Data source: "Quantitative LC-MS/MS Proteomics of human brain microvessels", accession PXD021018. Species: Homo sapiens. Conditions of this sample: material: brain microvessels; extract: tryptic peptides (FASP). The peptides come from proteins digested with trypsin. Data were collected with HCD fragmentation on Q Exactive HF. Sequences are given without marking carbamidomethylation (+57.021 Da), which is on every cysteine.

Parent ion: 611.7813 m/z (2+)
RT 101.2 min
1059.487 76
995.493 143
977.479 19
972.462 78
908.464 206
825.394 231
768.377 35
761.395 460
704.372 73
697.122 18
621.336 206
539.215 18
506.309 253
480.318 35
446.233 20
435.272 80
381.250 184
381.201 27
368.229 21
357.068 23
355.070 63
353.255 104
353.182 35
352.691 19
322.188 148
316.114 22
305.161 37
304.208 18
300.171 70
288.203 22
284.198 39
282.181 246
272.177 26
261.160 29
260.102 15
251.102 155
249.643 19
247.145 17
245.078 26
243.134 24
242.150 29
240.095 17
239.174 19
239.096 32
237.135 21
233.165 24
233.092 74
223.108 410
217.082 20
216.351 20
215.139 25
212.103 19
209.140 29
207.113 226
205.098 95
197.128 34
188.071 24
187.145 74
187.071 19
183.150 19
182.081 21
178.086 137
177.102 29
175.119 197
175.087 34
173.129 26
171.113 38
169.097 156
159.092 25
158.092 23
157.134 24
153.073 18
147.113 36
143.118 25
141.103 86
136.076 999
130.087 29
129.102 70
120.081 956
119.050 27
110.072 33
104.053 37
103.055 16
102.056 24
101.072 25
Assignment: YSFGM[Oxidation]DAIFR
Certainty: 99%
Next best: none found
Modifications: oxidation on M5
Monoisotopic mass: 1221.5488 Da
Mass error: -0.7 ppm
Cleavages seen: 9 of 9
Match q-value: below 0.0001
Neutral mass: 1221.548 Da
Termini: one end was not made by the enzyme
Residues the ladder does not order: none
Marked peaks: y1 = 175.119, y2 = 322.188, y3 = 435.272, y4 = 506.309, y5 = 621.336, y6 = 768.377, y7 = 825.394, y8 = 972.462, y9 = 1059.487, b2 = 251.102, y1-NH3 = 158.092, y2-NH3 = 305.161, y6-CH4SO = 704.372, y7-CH4SO = 761.395, y8-CH4SO = 908.464, y9-CH4SO = 995.493, b2-H2O = 233.092, a2 = 223.108, internal-FG-CO = 177.102, internal-DA = 187.071, internal-FG = 205.098, internal-IF-CO = 233.165, internal-IF = 261.160, M immonium = 104.053, F immonium = 120.081, Y immonium = 136.076